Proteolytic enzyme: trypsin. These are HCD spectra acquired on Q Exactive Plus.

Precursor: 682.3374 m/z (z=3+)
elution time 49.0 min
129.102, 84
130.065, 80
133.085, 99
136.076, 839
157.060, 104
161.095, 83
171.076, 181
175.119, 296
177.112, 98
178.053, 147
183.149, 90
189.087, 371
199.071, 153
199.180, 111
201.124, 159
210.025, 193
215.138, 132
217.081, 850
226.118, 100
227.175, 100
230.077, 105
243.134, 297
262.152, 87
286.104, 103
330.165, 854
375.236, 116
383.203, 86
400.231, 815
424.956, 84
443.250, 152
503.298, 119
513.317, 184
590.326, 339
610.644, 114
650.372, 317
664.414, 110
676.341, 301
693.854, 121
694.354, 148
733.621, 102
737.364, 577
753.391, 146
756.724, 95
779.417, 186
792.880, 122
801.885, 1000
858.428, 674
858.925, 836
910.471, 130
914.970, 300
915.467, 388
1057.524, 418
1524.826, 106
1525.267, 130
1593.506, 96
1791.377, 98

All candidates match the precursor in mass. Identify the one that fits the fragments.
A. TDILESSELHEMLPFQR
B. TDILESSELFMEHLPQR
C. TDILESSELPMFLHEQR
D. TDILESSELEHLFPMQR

B, TDILESSELFMEHLPQR.

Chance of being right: 0.99
Fragment ions:
y1 +R 175.12
y3 +PQ 400.23
y4 +L 513.32
y5 +H 650.37
y6 +E 779.42
y7 +M 910.47
y8 +F 1057.52
y11++ +SEL 693.85
y12++ +S 737.36
y13++ +E 801.89
y14++ +L 858.43
y15++ +I 914.97
b2 +TD 217.08
b3 +I 330.17
b4 +L 443.25
y3-NH3 383.20
y13-H2O++ 792.88
b2-H2O 199.07
a2 189.09
precursor-H2O+++ 676.34
IL-CO internal 199.18
LE-CO internal 215.14
PQ internal 226.12
IL internal 227.18
LE internal 243.13
y11++ iso1 694.35
y14++ iso1 858.93
y15++ iso1 915.47